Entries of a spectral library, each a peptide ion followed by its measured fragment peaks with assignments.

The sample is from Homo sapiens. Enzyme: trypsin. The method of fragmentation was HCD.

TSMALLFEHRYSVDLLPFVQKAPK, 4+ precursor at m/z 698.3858
110.073 ... 638 (immonium H)
120.081 ... 3098 (immonium F)
129.103 ... 2101 (y1-H2O)
136.076 ... 2549 (immonium Y)
143.082 ... 616
147.113 ... 698 (y1)
161.093 ... 2292 (a2)
189.088 ... 2106 (b2)
201.124 ... 482
217.135 ... 849 (int(PF-CO))
233.166 ... 544
244.166 ... 1959 (y2)
245.130 ... 567 (int(PF))
251.103 ... 467 (int(YS))
284.011 ... 509
302.118 ... 1477 (b3-H2O)
320.129 ... 524 (b3)
391.164 ... 837 (b4)
457.779 ... 9170 (y8 2+)
472.259 ... 679 (int(PFVQ))
477.254 ... 465
496.983 ... 460
571.355 ... 1399 (y5)
574.278 ... 2556
600.355 ... 773 (int(PFVQK))
602.985 ... 471
617.332 ... 461 (b6)
630.823 ... 2793
666.346 ... 1758
670.431 ... 670 (y6)
671.391 ... 3674 (int(PFVQKA))
687.362 ... 1996
694.614 ... 670
706.668 ... 468
722.884 ... 1475
731.863 ... 1539
750.386 ... 485
763.759 ... 623
775.881 ... 611
779.946 ... 1616
784.492 ... 586
788.904 ... 723
800.779 ... 1561 (y20 3+)
801.127 ... 1718
814.379 ... 634
817.498 ... 1780 (y7)
824.467 ... 861 (y21 3+)
824.802 ... 2722
825.125 ... 1299
825.907 ... 7397 (b14 2+)
831.918 ... 688
850.472 ... 721
868.154 ... 535 (y22 3+)
868.478 ... 2009
868.961 ... 583
873.445 ... 500 (b15-H2O 2+)
882.446 ... 5610 (b15 2+)
914.549 ... 10000 (y8)
938.986 ... 2208 (b16 2+)
1014.554 ... 675
1034.477 ... 657
1088.106 ... 586
1147.559 ... 717
1260.641 ... 779
Match confidence: firm, 99%

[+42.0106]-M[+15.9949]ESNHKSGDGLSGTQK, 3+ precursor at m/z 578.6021
110.073 ... 571 (immonium H)
129.103 ... 2903 (y1-H2O)
130.087 ... 1047 (y1-NH3)
147.114 ... 1676 (y1)
148.044 ... 533
162.060 ... 1087 (a1)
190.055 ... 10000 (b1)
240.136 ... 745
255.100 ... 1072 (b2-CH4SO)
257.163 ... 706 (y2-H2O)
258.147 ... 1129 (y2-NH3)
266.163 ... 546 (int(HK))
275.174 ... 593 (y2)
319.098 ... 507 (b2)
361.169 ... 1059
376.221 ... 428 (y3)
404.686 ... 544
433.245 ... 1266 (y4)
440.192 ... 436
467.237 ... 443
468.186 ... 481 (int(ESNH))
490.710 ... 1185
502.268 ... 493 (y5-H2O)
503.907 ... 422
509.582 ... 1099
515.586 ... 690 (y15 3+)
520.278 ... 3748 (y5)
522.711 ... 1288 (b9 2+)
539.286 ... 1071 (y11 2+)
545.593 ... 667
551.266 ... 2017
551.599 ... 2922
557.269 ... 9312 (parent-CH4SO 3+)
561.762 ... 668
564.597 ... 467
564.932 ... 580
566.927 ... 810
572.598 ... 1642 (parent-H2O 3+)
593.765 ... 773
596.282 ... 809
607.821 ... 1471 (y12 2+)
633.363 ... 440 (y6)
647.800 ... 437
664.838 ... 1146 (y13 2+)
689.308 ... 410
690.385 ... 2966 (y7)
690.823 ... 451
691.401 ... 665
699.842 ... 1039 (y14-NH3 2+)
700.332 ... 570
708.353 ... 2568 (y14 2+)
721.315 ... 852 (b14-H2O 2+)
738.828 ... 443
754.865 ... 958
755.356 ... 1220
763.869 ... 3350 (y15-H2O 2+)
772.875 ... 6953 (y15 2+)
785.336 ... 668 (b6)
805.413 ... 569 (y8)
855.373 ... 515
862.433 ... 1544 (y9)
931.455 ... 676 (y10-H2O)
949.465 ... 3496 (y10)
1077.565 ... 1067 (y11)
Match confidence: firm, 99%

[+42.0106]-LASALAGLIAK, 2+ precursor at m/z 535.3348
104.149 ... 316
105.861 ... 323
110.083 ... 328
114.909 ... 379
120.081 ... 418
120.800 ... 357
123.043 ... 340
124.396 ... 386
128.107 ... 10000 (a1)
129.102 ... 530 (y1-H2O)
130.086 ... 474 (y1-NH3)
147.113 ... 420 (y1)
150.051 ... 325
153.138 ... 685
154.459 ... 332
171.150 ... 1126
175.119 ... 711
181.134 ... 428
185.129 ... 406 (int(AL))
199.145 ... 6699 (a2)
204.782 ... 317
209.129 ... 1274 (b2-H2O)
218.151 ... 2047 (y2)
227.139 ... 3860 (b2)
242.151 ... 354 (int(LAG))
296.161 ... 1473 (b3-H2O)
314.171 ... 1985 (b3)
327.241 ... 395
331.232 ... 1497 (y3)
343.199 ... 362 (int(ASAL))
355.235 ... 1193 (int(LAGL))
367.199 ... 1216 (b4-H2O)
381.343 ... 378
384.029 ... 353
384.897 ... 330
385.208 ... 1406 (b4)
400.222 ... 951
419.952 ... 321
426.272 ... 978
448.789 ... 382
485.312 ... 652
495.292 ... 670
501.342 ... 1951 (y5)
513.305 ... 1135
569.331 ... 368 (b6)
572.378 ... 3411 (y6)
572.963 ... 346
587.121 ... 385
616.337 ... 370
626.384 ... 696
658.883 ... 396
685.463 ... 1952 (y7)
756.499 ... 1798 (y8)
777.562 ... 412
843.531 ... 7720 (y9)
843.668 ... 378
845.193 ... 395
860.421 ... 370
865.581 ... 378
914.567 ... 2717 (y10)
915.598 ... 370
928.419 ... 386
947.914 ... 424
982.298 ... 379
Match confidence: firm, 99%